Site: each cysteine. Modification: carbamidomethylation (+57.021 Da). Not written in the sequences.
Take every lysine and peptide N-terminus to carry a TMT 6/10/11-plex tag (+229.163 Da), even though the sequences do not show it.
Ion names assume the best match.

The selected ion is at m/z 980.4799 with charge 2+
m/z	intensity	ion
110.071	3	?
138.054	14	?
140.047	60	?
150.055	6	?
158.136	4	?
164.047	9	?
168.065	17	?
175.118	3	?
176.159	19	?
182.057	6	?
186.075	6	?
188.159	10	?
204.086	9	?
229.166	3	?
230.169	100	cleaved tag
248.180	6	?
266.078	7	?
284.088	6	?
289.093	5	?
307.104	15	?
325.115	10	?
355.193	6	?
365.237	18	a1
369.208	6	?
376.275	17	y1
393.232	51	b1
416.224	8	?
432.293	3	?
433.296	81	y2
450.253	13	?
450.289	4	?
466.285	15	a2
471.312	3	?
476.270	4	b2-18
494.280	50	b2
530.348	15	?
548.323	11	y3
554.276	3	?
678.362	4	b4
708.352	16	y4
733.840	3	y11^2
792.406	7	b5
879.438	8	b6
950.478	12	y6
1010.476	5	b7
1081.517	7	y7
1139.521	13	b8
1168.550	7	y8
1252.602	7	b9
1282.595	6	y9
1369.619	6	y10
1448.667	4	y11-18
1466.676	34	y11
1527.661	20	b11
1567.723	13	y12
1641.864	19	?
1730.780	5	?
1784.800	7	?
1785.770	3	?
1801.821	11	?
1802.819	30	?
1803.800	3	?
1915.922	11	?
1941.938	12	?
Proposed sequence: YTPSNSMELCDGK - secure, 99%
Modifications: only the fixed ones
Molecular formula: C77[13C]8H136N18[15N]2O28S2
Calculated monoisotopic mass: 1958.9483 Da
Bonds covered: 12 of 12
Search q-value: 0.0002
Taxon: Nematostella vectensis
Observed mass: 1958.945 Da

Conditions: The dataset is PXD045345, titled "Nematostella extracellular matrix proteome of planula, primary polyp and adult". The sample comes from Nematostella vectensis. Protease used: trypsin. MS instrument: Q Exactive.